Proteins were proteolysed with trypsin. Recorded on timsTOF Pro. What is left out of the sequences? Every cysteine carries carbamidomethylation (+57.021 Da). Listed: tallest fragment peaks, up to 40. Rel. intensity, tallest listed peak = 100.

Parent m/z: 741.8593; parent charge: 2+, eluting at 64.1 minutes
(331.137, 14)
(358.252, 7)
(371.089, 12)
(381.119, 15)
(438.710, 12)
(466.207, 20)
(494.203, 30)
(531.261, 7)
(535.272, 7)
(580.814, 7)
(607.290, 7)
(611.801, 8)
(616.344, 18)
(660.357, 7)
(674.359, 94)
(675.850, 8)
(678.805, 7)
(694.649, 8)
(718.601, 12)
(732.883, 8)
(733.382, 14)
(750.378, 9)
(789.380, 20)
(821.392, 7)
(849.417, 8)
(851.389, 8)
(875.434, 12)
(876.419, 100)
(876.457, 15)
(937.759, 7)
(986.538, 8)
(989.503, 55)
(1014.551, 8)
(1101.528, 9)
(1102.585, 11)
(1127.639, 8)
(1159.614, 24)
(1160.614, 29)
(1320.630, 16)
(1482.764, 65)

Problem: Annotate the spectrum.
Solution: 674.36: y6; 789.38: y7; 876.42: y8; 438.71: y8^2; 989.50: y9; 1102.59: y10; 1159.61: y11; 381.12: b3; 494.20: b4; 607.29: b5; 466.21: a4; 1160.61: y11 M+1

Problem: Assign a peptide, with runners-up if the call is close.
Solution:
- YCGLISDPTGPFR [almost certain, 99%]

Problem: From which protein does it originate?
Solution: VWFD domain-containing protein (GSONMT00064262001, A0A060VUL0, Oncorhynchus mykiss), residues 678 to 690 (not unique: other genes encoding it, 2).